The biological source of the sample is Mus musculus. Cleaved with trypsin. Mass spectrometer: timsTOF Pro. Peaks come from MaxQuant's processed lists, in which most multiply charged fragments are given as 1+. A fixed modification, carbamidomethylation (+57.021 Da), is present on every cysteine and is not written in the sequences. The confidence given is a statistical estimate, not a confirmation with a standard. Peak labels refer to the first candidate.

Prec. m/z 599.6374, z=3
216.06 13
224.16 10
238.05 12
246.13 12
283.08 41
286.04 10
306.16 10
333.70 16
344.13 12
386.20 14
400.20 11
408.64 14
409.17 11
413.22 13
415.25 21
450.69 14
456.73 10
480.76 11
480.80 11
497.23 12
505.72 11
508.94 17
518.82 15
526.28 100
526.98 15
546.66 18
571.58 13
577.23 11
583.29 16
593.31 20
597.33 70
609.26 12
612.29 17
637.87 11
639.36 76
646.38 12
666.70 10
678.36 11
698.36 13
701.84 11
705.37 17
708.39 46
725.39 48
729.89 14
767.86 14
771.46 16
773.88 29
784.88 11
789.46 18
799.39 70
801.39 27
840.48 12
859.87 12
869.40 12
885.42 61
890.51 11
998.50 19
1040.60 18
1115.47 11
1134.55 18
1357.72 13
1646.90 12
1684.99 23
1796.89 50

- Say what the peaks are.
  413.22 → y3
597.33 → y5
725.39 → y6
885.42 → y7
998.50 → y8
773.88 → y12^2
526.28 → b4
639.36 → b5
799.39 → b6
400.20 → b6^2
456.73 → b7^2
1796.89 → parent

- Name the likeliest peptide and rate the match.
  HLFQLCICQALHEK
P(correct): 99%
Other possibilities: none